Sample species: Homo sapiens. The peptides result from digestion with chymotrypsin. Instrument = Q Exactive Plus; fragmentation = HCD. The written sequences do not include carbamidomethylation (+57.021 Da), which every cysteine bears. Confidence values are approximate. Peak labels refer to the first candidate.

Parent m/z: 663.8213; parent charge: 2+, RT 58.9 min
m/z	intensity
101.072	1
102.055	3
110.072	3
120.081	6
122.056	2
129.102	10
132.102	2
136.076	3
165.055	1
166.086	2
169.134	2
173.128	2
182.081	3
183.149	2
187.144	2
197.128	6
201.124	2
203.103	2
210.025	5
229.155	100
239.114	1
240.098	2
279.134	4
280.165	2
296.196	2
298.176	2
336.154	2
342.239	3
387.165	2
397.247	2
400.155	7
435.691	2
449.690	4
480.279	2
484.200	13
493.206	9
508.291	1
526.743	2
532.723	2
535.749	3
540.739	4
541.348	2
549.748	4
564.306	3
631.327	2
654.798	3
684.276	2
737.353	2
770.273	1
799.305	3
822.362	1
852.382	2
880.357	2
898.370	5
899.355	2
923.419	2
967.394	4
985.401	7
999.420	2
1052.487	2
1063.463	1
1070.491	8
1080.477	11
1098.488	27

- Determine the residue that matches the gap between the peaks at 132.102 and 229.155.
  gap=97.053; residue=proline (P); residue mass=97.053

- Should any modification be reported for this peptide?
  No, nothing to report.

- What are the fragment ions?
  y2 229.155, b9 1098.488, b8-H2O++ 484.200, b9-H2O 1080.477, b8++ 493.206, a9 1070.491, b6++ 400.155, b8 985.401, b7 898.370, b9-H2O++ 540.739, b8-H2O 967.394, b7++ 449.690, b9++ 549.748, b6 799.305, y3 342.239, H immonium 110.072, E immonium 102.055, internal VSLP 397.247, b5 684.276, y1 132.102, internal SLP 298.176, internal SL 201.124, b7-H2O 880.357, internal SLP-H2O 280.165, internal SL-CO 173.128

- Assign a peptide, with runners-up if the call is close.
  * KCEEHDVSLPL (prob. 99%)

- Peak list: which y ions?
  y1, y2 and y3.

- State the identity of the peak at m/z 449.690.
  m/z 449.690 is b7++: the first 7 residues (KCEEHDV), charge 2+.

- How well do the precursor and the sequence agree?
  With a calculated m/z of 663.8216, the error comes to -0.4 ppm.

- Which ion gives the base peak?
  m/z 229.155, ion y2, the last 2 residues (PL), charge 1+.